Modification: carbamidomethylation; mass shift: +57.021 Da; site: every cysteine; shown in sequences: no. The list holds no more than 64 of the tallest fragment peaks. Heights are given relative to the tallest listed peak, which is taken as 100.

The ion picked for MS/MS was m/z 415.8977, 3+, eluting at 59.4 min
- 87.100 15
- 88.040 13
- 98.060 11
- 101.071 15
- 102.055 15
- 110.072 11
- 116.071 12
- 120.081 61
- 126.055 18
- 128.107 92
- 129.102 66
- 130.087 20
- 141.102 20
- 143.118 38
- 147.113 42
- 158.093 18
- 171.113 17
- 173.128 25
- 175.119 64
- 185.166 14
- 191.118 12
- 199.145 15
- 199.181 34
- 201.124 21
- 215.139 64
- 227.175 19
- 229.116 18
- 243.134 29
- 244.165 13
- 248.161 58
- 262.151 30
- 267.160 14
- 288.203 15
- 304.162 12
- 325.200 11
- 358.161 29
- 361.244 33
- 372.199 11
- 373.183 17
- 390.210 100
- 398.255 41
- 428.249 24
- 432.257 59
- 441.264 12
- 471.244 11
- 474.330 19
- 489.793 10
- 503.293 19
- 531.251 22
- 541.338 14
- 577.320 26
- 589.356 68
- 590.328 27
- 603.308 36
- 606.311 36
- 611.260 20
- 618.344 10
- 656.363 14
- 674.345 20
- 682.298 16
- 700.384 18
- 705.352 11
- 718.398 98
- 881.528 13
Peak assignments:
y1	175.119
y2	262.151
y3	390.210
y4	503.293
y5	590.328
y6	705.352
b4	428.249
b5	541.338
b6	656.363
b7^2+	372.199
y1-17	158.093
y3-17	373.183
immonium D	88.040
immonium Q	101.071
immonium E	102.055
Possible peptides:
1. KVEALDSLQSR (0.99)
Calculated monoisotopic mass: 1244.6725 Da | Precursor mass error: -1.0 ppm | Explained intensity: 22% | Protein match: Mitofusin-2 (Mfn2, Q80U63) | Protein positions: 720-730 | Organism: Mus musculus | Neutral mass: 1244.671 Da | Residues the ladder does not order: K1-A4
Likely interfering peptide: IEDIITK/2 at m/z 416.25, with y1 147.113, b2 243.134, y2 248.161, b3 358.161, y3 361.244, b4 471.244, y4 474.330, y5 589.356, y6 718.398

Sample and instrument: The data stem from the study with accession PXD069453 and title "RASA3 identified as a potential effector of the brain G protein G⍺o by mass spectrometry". Organism(s): Mus musculus. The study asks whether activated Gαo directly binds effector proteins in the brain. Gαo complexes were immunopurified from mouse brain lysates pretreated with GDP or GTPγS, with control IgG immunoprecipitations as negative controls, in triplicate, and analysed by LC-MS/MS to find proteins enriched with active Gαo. Whole brain lysate pretreated with GDP or GTPγS; anti-Gαo or control IgG crosslinked-bead IP; short SDS-PAGE gel plug, in-gel trypsin digestion; nanoACQUITY UPLC C18, Q Exactive Plus DDA HCD. Sample conditions: material: whole brain lysate immunoprecipitate; treatment: anti-Gαo IP, GTPγS; dose: 100 µM nucleotide; extract: gel plug in-gel tryptic digest. The protease here was trypsin. The peptides were measured on Q Exactive Plus.